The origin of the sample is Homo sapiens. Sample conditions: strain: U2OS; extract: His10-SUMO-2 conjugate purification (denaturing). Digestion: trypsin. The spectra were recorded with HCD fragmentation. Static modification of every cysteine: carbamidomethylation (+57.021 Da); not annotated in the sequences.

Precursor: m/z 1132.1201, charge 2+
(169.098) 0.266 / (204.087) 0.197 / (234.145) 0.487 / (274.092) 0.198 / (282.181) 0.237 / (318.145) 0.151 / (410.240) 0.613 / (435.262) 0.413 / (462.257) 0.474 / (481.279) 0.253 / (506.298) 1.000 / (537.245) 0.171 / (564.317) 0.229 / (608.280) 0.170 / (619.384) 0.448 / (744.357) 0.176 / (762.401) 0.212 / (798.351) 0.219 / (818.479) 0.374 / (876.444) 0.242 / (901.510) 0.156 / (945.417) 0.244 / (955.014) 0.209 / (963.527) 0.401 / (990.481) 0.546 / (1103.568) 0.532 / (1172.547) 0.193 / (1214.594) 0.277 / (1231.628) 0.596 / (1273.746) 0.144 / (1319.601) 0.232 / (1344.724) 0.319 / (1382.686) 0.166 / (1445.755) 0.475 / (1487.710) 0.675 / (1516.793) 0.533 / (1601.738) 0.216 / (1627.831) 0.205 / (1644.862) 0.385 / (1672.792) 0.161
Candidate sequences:
1. (-17.03)-QLLPALQATLQLNNSNVDISK 99%
Modified residues: cyclisation to pyroglutamate on the N-terminus
Molecular formula: C99H167N27O33
Theoretical neutral mass: 2262.2220 Da
Cleavages seen: 14 of 20
Source protein: WW domain-containing adapter protein with coiled-coil (WAC, Q9BTA9)
Residues: 365-385
Protein's organism: Homo sapiens
Neutral mass: 2262.226 Da
Fragment matches:
(169.098) 0.266 "internal-PA" / (204.087) 0.197 "?" / (234.145) 0.487 "y2" / (274.092) 0.198 "?" / (282.181) 0.237 "internal-LPA" / (318.145) 0.151 "?" / (410.240) 0.613 "internal-PALQ" / (435.262) 0.413 "b4" / (462.257) 0.474 "y4" / (481.279) 0.253 "internal-PALQA" / (506.298) 1.000 "b5" / (537.245) 0.171 "?" / (564.317) 0.229 "?" / (608.280) 0.170 "?" / (619.384) 0.448 "b6" / (744.357) 0.176 "?" / (762.401) 0.212 "y7" / (798.351) 0.219 "?" / (818.479) 0.374 "b8" / (876.444) 0.242 "y8" / (901.510) 0.156 "b9-H2O" / (945.417) 0.244 "?" / (955.014) 0.209 "y18-NH3++" / (963.527) 0.401 "y18++" / (990.481) 0.546 "y9" / (1103.568) 0.532 "y10" / (1172.547) 0.193 "?" / (1214.594) 0.277 "y11-NH3" / (1231.628) 0.596 "y11" / (1273.746) 0.144 "b12" / (1319.601) 0.232 "?" / (1344.724) 0.319 "y12" / (1382.686) 0.166 "?" / (1445.755) 0.475 "y13" / (1487.710) 0.675 "?" / (1516.793) 0.533 "y14" / (1601.738) 0.216 "?" / (1627.831) 0.205 "y15-NH3" / (1644.862) 0.385 "y15" / (1672.792) 0.161 "?"